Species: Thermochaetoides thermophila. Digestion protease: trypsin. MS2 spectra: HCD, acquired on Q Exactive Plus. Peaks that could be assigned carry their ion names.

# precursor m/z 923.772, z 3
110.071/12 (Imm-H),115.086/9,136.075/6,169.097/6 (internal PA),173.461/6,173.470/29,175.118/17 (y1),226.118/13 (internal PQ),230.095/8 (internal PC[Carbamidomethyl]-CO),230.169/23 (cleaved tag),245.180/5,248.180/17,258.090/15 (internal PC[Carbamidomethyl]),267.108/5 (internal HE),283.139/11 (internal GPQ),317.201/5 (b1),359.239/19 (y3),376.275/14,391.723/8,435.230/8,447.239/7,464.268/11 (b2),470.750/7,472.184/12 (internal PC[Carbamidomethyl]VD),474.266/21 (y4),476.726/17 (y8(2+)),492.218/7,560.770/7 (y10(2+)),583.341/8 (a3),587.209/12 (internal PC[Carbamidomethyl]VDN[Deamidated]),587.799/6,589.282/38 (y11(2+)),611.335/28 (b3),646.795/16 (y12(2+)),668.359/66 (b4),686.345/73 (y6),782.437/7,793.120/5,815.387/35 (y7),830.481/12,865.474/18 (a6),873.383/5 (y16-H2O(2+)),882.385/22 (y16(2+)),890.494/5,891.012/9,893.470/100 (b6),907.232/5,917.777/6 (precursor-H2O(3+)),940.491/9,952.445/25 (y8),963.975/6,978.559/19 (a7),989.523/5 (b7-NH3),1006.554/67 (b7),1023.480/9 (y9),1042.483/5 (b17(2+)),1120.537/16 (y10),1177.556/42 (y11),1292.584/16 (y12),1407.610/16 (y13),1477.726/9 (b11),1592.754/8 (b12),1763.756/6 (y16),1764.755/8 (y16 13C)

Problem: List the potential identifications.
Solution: [TMT6plex]-SFFGPQLPC[Carbamidomethyl]VDN[Deamidated]GPAHEPDDALR
Estimated confidence: secure, 99%
Also possible: n/a

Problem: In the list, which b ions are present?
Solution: b1, b2, b3, b4, b6, b7, b11, b12 and b17.

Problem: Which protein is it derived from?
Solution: Hedgehog receptor-like protein (CTHT_0043300, G0SAS3, Chaetomium thermophilum), residues 53 to 75.